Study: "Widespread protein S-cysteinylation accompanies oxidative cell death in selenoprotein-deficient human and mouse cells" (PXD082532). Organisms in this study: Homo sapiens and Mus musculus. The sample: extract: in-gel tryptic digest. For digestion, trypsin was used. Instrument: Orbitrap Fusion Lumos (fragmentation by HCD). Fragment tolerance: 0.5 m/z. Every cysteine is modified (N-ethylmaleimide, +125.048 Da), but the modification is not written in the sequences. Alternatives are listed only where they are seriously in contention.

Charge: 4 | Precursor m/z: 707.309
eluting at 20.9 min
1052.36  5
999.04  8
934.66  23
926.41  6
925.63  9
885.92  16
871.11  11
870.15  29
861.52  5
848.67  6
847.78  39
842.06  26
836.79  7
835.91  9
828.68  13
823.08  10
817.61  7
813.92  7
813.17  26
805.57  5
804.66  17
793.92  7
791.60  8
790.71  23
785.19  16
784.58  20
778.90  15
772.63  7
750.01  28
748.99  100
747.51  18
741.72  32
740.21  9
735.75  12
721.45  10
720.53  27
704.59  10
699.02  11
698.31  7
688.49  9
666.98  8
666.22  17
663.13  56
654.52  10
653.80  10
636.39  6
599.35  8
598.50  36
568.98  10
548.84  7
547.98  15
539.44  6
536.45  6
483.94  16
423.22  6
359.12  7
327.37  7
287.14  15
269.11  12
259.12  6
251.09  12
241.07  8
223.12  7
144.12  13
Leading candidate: (+42.01)-EDGNEEDKENQGDETQGQQPPQRR, medium, 70%; alternatively something unlisted, very low, 30%
Precursor neutral mass: 2825.207 Da
Fragment assignments:
1052.36  5 ?
999.04  8 ?
934.66  23 y16(2+)
926.41  6 ?
925.63  9 y16-H2O(2+)
885.92  16 y23(3+)
871.11  11 ?
870.15  29 y15(2+)
861.52  5 ?
848.67  6 ?
847.78  39 y22(3+)
842.06  26 ?
836.79  7 ?
835.91  9 ?
828.68  13 y21(3+)
823.08  10 ?
817.61  7 ?
813.92  7 ?
813.17  26 y14(2+) or b7-H2O
805.57  5 ?
804.66  17 ?
793.92  7 ?
791.60  8 ?
790.71  23 y20(3+)
785.19  16 ?
784.58  20 ?
778.90  15 ?
772.63  7 ?
750.01  28 ?
748.99  100 y13(2+)
747.51  18 y19(3+)
741.72  32 ?
740.21  9 ?
735.75  12 ?
721.45  10 ?
720.53  27 y12(2+)
704.59  10 y18(3+)
699.02  11 ?
698.31  7 b6-H2O
688.49  9 ?
666.98  8 ?
666.22  17 y17(3+) or b11(2+)
663.13  56 y11(2+)
654.52  10 ?
653.80  10 ?
636.39  6 y5-NH3
599.35  8 ?
598.50  36 y10(2+)
568.98  10 ?
548.84  7 ?
547.98  15 y9(2+)
539.44  6 ?
536.45  6 ?
483.94  16 y8(2+)
423.22  6 ?
359.12  7 ?
327.37  7 y5(2+)
287.14  15 b2
269.11  12 b2-H2O
259.12  6 a2
251.09  12 ?
241.07  8 ?
223.12  7 ?
144.12  13 a1 or b2(2+)